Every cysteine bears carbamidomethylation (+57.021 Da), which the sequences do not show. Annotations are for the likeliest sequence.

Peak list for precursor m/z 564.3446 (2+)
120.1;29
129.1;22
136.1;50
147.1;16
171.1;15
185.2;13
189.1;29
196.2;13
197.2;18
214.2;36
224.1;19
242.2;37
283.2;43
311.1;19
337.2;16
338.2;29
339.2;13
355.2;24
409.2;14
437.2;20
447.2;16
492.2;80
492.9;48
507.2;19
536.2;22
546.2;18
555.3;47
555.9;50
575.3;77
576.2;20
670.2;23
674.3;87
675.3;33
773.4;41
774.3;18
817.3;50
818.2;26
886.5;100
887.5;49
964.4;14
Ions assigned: y1+ +K (147.1), y5+ (447.2), y7+ +GA (575.3), y8+ +V (674.3), y9+ +V (773.4), y10+ +L (886.5), b2+ +QL (242.2), b3+ +L (355.2), y1-H2O+ (129.1), b2-H2O+ (224.1), b3-H2O+ (337.2), b3-NH3+ (338.2), b4-NH3+ (437.2), b5-NH3+ (536.2), a2+ (214.2), prec-H2O++ (555.3), y7+ 13C (576.2), y8+ 13C (675.3), y9+ 13C (774.3), y10+ 13C (887.5)
Likeliest peptide: QLLVVGAGGVSK
Estimated probability: 0.99
Mods: none
Formula: C50H90N14O15
Precursor error: +3.2 ppm
Explained intensity: 56%
From protein: Carnosine synthase 1 (CARNS1, A5YM72)
Protein positions: 395-406
Precursor neutral mass: 1126.675 Da

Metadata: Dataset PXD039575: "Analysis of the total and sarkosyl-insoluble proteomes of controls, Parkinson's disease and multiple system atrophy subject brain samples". Source organism: Homo sapiens. Brain extracts (total solubilized or sarkosyl-insoluble) in Laemmli buffer, short SDS-PAGE stacking, in-gel trypsin digestion; nanoLC C18 4-40% gradient over 105 min, Orbitrap Fusion Lumos positive DDA, HCD, ion-trap MS/MS, label-free quantification. Sample details: material: post-mortem brain tissue. The protease here was trypsin. MS instrument: Orbitrap Fusion Lumos | fragmentation: HCD. MS2 resolution: low (0.5 m/z tolerance).